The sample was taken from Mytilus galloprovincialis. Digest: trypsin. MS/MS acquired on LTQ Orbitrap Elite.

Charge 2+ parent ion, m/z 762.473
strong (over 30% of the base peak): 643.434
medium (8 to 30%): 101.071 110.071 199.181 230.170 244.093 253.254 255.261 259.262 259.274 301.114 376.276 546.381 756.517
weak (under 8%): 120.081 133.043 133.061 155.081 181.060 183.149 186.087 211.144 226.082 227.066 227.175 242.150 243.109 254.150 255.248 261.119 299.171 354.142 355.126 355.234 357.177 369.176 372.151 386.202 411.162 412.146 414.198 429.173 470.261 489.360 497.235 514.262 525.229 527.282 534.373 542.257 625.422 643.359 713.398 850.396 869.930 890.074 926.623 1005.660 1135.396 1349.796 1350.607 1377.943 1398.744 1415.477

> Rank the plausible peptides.
1) LLQDQGIIPGIK(+229.16) 99%

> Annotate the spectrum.
y_4	643.434
y_1	376.276
QD internal	244.093
intact tag	230.170
a_2	199.181
y_3	546.381
imm(Q)	101.071
y_5	756.517
DQG internal	301.114
y_2	489.360
b_2	227.175
QGI internal	299.171
LQ internal	242.150
QDQG internal	429.173
DQGI internal	414.198
QDQ internal	372.151
QG internal	186.087
b_3	355.234
IP-CO internal	183.149
PG internal	155.081
y_7	926.623
LQD internal	357.177
b_4	470.261
y_4-H2O	625.422
IP internal	211.144

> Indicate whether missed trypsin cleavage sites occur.
No missed cleavages.

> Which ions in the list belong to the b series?
b2, b3 and b4.

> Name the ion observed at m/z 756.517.
mz=756.517; ion=y_5; description=the last 5 residues (IPGIK), charge 1+

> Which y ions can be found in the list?
y1, y2, y3, y4, y5 and y7.